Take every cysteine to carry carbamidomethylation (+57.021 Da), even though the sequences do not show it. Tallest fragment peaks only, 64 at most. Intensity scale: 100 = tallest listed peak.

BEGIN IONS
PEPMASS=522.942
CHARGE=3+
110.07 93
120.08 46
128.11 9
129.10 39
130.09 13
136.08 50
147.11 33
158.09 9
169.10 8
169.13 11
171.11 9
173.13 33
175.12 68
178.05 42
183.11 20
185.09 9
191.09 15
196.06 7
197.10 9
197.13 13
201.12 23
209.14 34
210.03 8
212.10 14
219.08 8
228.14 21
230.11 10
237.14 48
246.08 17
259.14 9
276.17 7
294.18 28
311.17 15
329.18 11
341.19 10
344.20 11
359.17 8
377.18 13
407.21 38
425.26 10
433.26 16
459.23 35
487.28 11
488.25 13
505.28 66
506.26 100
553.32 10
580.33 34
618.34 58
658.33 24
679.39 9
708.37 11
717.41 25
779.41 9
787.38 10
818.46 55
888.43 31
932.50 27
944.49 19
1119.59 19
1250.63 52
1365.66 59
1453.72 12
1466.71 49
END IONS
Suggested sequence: HVPVFVTESMVGHK - very high
Calculated mass: 1565.8024 Da
Share of listed intensity explained: 28%
Backbone bonds with an ion: 8 of 13
Protein match: Small ribosomal subunit protein uS19 (rpsS, A0ABY3Z4J7)
Observed mass: 1565.804 Da
Residues whose order the peaks leave open: H1-V2, P3-V4, S9-V11, G12-H13
Peak identities:
* 110.07 = Imm-H
* 237.14 = b2
* 120.08 = Imm-F
* 129.10 = y1-H2O
* 580.33 = b5
* 209.14 = a2
* 147.11 = y1
* 888.43 = y8
* 658.33 = y6
* 433.26 = b4
* 130.09 = y1-NH3
* 344.20 = internal PVF
* 787.38 = y7
* 341.19 = y3
* 679.39 = b6

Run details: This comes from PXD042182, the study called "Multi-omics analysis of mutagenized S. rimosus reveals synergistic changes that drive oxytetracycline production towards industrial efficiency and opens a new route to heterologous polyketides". The sample was sourced from Streptomyces rimosus subsp. rimosus. Protease for the digest: trypsin. Run on Q Exactive HF. Fragments with a clear isotope pattern were recalculated as singly charged ions.